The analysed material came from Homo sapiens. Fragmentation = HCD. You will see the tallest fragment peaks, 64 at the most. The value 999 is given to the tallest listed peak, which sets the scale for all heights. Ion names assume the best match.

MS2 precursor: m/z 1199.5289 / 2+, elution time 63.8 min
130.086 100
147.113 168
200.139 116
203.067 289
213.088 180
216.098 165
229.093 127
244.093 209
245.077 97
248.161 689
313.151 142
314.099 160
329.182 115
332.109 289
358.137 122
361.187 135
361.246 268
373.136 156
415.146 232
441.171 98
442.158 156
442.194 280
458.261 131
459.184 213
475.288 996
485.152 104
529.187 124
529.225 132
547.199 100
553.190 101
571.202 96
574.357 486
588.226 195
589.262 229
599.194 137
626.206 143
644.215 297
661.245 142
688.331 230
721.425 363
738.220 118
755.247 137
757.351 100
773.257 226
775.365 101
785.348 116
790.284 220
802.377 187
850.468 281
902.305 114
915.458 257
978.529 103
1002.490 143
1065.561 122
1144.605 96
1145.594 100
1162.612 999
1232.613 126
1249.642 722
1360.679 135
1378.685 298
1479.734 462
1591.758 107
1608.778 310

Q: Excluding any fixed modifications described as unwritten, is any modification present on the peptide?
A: No modifications to list.

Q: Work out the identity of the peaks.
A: 147.113 [y1] | 248.161 [y2] | 361.246 [y3] | 475.288 [y4] | 574.357 [y5] | 721.425 [y6] | 850.468 [y7] | 978.529 [y8] | 1065.561 [y9] | 1162.612 [y10] | 1249.642 [y11] | 1378.685 [y12] | 1479.734 [y13] | 1608.778 [y14] | 203.067 [b2] | 332.109 [b3] | 547.199 [b5] | 661.245 [b6] | 790.284 [b7] | 130.086 [y1-NH3] | 458.261 [y4-NH3] | 1144.605 [y10-H2O] | 1145.594 [y10-NH3] | 1232.613 [y11-NH3] | 1360.679 [y12-H2O] | 1591.758 [y14-NH3] | 314.099 [b3-H2O] | 415.146 [b4-H2O] | 529.187 [b5-H2O] | 644.215 [b6-NH3] | 773.257 [b7-NH3] | 902.305 [b8-NH3] | 216.098 [int TN] | 229.093 [int NN] | 244.093 [int NE] | 245.077 [int DE] | 313.151 [int PSQ] | 329.182 [int NIT] | 358.137 [int NNE] | 361.187 [int FVN] | 373.136 [int NEE] | 442.194 [int PSQE] | 459.184 [int ETNN] | 589.262 [int PSQEF] | 688.331 [int PSQEFV]

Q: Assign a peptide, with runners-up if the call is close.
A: SDETNNEETESPSQEFVNITK, confident

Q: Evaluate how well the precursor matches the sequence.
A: From the calculated m/z, 1199.5301, an error of -1.0 ppm follows.

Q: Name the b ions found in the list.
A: b2, b3, b5, b6 and b7.

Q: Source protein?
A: Microtubule-associated protein 1B (MAP1B, P46821), residues 1144 to 1164.